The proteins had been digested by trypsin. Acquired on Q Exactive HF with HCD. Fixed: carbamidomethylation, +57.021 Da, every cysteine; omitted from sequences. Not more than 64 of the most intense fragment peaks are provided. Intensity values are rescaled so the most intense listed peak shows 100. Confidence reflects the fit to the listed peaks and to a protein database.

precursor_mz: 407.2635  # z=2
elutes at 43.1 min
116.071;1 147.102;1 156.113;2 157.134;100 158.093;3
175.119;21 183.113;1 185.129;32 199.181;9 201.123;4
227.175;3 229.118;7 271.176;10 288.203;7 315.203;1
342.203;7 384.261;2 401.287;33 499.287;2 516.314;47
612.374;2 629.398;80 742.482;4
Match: ALLDIIR
Probability correct: 0.99
Modified residues: none
Formula: C37H68N10O10
Calculated monoisotopic mass: 812.5120 Da
Bond coverage: 6 of 6
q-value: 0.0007
Observed mass: 812.512 Da
Explained peaks:
157.134 a2
158.093 y1-17
175.119 y1
185.129 b2
199.181 internal LL-28
201.123 internal LD-28
227.175 internal LL
229.118 internal LD
271.176 y2-17
288.203 y2
315.203 y5^2+
342.203 internal LLD
384.261 y3-17
401.287 y3
499.287 y4-17
516.314 y4
612.374 y5-17
629.398 y5
742.482 y6